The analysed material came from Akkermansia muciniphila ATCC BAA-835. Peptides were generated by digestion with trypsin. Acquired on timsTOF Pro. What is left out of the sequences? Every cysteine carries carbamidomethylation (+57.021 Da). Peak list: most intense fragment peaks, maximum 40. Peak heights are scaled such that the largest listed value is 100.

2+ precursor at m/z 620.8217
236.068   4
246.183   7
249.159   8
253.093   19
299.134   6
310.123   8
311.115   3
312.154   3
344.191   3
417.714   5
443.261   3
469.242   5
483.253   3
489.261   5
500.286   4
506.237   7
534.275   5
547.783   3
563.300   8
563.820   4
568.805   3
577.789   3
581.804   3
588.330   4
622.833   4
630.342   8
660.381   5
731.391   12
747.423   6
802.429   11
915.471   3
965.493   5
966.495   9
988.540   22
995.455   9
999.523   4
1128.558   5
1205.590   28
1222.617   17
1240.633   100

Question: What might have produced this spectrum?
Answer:
#1 DHGPVFVQDVK | 90%

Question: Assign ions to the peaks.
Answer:
246.183	y2+
489.261	y4+
588.330	y5+
988.540	y9+
563.300	y10++
253.093	b2+
506.237	b5+
995.455	b9+
1240.633	precursor+
443.261	internal PVFV
Probably co-isolated: IYYATTAVDPK, charge 2, m/z 621.32; its peaks: y6+ 630.342, y7+ 731.391, y8+ 802.429, y9+ 965.493, y10+ 1128.558